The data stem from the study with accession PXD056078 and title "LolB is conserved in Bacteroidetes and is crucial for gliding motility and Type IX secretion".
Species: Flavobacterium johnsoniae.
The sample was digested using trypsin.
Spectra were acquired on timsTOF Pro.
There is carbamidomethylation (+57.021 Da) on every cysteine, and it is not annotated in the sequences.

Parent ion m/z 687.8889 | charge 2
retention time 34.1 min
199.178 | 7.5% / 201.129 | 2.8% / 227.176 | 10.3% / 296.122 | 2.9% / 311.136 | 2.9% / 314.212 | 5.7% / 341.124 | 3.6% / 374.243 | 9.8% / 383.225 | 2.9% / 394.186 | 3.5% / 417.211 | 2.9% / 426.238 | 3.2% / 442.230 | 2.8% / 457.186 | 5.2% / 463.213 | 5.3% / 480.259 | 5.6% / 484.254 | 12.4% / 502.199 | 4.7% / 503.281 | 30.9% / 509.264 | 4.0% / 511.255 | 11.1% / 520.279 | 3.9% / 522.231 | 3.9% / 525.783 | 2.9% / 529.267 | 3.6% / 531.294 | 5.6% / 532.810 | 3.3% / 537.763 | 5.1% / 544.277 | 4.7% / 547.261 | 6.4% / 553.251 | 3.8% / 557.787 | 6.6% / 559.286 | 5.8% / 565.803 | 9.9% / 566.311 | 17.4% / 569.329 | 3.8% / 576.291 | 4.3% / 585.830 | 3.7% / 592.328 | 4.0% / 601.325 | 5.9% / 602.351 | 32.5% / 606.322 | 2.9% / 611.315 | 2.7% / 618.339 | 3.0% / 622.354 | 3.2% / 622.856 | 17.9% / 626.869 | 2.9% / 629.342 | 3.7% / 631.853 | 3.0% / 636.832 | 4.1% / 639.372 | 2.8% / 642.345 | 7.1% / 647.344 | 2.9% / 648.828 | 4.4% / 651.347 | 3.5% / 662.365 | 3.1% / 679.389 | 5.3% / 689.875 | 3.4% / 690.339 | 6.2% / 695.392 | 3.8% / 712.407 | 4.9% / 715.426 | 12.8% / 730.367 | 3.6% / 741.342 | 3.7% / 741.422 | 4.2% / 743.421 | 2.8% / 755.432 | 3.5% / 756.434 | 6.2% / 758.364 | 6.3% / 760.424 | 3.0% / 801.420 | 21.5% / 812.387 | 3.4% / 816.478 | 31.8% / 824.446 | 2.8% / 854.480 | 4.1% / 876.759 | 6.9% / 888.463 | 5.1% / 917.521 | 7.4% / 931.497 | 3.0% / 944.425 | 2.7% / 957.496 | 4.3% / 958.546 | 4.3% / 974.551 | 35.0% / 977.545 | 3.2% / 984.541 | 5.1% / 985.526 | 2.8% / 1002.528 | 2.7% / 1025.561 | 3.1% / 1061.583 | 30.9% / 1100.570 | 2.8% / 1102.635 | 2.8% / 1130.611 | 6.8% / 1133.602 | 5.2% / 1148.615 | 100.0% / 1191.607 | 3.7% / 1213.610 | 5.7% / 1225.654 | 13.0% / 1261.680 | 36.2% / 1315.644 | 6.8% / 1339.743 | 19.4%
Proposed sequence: ILSSGTTIVELNK, high
Formula: C60H107N15O21
Theoretical neutral mass: 1373.7766 Da
Error: -9.7 ppm
Matched intensity: 50%
Bonds covered: 10 of 12
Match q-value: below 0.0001
Species: Flavobacterium johnsoniae
Observed mass: 1373.763 Da
Explained peaks: 199.178 a2, 227.176 b2, 314.212 b3, 374.243 y3, 383.225 b4-H2O, 503.281 y4, 531.294 y10^2, 565.803 y11-H2O^2, 602.351 y5, 622.354 y12-H2O^2, 642.345 b7-H2O, 679.389 precursor-NH3^2, 715.426 y6, 755.432 b8-H2O, 816.478 y7, 917.521 y8, 974.551 y9, 1061.583 y10, 1130.611 y11-H2O, 1148.615 y11, 1261.680 y12